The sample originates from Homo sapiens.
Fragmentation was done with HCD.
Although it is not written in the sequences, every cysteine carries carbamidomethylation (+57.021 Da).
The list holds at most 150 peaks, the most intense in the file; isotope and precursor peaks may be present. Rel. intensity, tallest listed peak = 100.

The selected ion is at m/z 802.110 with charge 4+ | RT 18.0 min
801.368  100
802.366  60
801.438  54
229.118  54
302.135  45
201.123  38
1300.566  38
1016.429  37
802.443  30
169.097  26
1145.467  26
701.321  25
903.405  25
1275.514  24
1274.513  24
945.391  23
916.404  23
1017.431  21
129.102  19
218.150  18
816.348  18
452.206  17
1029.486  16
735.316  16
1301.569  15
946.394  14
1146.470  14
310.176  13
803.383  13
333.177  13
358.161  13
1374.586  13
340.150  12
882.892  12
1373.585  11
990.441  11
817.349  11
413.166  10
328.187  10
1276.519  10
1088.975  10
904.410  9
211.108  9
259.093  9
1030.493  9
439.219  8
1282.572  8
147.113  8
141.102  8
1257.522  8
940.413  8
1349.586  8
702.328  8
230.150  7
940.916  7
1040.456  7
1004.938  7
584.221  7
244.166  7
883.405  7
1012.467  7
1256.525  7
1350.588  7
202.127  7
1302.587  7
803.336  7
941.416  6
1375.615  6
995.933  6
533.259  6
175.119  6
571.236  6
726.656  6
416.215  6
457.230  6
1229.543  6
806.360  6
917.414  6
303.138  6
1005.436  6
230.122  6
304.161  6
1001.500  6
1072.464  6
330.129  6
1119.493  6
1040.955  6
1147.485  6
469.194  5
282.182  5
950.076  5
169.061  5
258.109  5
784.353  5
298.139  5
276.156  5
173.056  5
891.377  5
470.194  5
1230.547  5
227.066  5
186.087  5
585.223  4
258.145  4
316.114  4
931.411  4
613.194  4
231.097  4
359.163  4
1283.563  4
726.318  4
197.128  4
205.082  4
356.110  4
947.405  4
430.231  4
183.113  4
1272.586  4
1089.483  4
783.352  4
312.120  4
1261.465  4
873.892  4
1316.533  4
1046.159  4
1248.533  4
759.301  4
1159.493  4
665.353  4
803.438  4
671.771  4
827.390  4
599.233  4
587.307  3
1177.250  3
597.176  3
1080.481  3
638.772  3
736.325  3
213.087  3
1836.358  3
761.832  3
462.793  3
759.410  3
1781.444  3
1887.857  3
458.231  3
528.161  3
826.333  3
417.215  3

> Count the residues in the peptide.
It has 30 residues.

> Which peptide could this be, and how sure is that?
ANQETKEDLPAEN[+0.9840]GETKTEESPASDEAGEK (very high, 99%)

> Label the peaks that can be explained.
y1-H2O	129.10
y1	147.11
b2-NH3	169.06
b2	186.09
internal EAG	258.11
y2-H2O	258.15
y2	276.16
internal LPA	282.18
internal PAE	298.14
internal AEN[+0.9840]	316.11
y3	333.18
internal EDL-H2O	340.15
internal EDL	358.16
internal EDL M+1	359.16
internal PAEN[+0.9840]	413.17
internal GETK	416.22
internal GETK M+1	417.22
y9 2+	452.21
y5	533.26
internal PASDEA	571.24
internal PAEN[+0.9840]GE	599.23
y21 3+	726.32
y21 3+ M+1	726.66
y7	735.32
y7 M+1	736.33
b7-H2O	783.35
b7-NH3	784.35
y8	806.36
y17-H2O 2+	873.89
y17 2+	882.89
y9	903.41
y9 M+1	904.41
b8	916.40
b8 M+1	917.41
y18-H2O 2+	931.41
y18 2+	940.41
y18 2+ M+1	940.92
y18 2+ M+2	941.42
y10	990.44
y19-H2O 2+	995.93
y19 2+	1004.94
y19 2+ M+1	1005.44
b9-NH3	1012.47
b9	1029.49
b9 M+1	1030.49
y20 2+	1040.46
y20 2+ M+1	1040.96
y21-NH3 2+	1080.48
y21 2+	1088.98
y21 2+ M+1	1089.48
y11	1119.49
y12	1248.53
y13	1349.59
y13 M+1	1350.59
y26-NH3 2+	1373.59